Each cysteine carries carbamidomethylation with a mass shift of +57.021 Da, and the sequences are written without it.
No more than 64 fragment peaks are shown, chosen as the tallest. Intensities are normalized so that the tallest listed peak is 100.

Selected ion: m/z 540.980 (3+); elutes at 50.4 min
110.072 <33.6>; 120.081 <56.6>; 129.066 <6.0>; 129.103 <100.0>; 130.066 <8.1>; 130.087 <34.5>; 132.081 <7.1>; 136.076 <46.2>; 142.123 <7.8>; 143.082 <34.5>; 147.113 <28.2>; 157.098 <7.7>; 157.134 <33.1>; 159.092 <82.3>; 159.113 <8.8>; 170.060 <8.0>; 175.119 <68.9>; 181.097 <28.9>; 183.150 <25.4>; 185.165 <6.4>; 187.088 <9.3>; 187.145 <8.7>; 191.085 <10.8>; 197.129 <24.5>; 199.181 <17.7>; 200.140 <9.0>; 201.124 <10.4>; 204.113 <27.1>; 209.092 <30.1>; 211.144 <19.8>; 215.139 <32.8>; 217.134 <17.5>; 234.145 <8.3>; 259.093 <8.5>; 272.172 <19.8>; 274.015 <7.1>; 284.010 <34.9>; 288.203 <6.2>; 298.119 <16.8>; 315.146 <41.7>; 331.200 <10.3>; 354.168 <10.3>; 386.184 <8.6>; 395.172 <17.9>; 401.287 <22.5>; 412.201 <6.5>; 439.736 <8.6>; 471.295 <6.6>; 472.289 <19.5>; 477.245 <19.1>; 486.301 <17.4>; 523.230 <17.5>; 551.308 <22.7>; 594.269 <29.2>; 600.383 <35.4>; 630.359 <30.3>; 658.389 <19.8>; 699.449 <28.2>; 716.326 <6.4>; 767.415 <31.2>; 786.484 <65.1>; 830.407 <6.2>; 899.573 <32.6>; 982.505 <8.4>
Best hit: [-17.0265]-QPWQAKISVIRPSK
Match confidence: firm, 99%
Chemical formula: C75H121N21O19
Source protein: Complement factor B (CFB, P00751)
Neutral mass: 1619.918 Da
Residues the ladder does not order: Q1-P2, I10-R11
Identified fragments: y1-H2O+ = 129.103 | y1-NH3+ = 130.087 | y1+ = 147.113 | y3-H2O++ = 157.098 | Imm-W = 159.092 | a2+ = 181.097 | b2+ = 209.092 | y2+ = 234.145 | y3+ = 331.200 | int WQA = 386.184 | b3+ = 395.172 | int PWQ = 412.201 | b4+ = 523.230 | b5+ = 594.269 | y5+ = 600.383 | y6+ = 699.449 | y7+ = 786.484 | y8+ = 899.573

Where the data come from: The sample derives from Homo sapiens. For digestion, trypsin was used. Fragmented by HCD.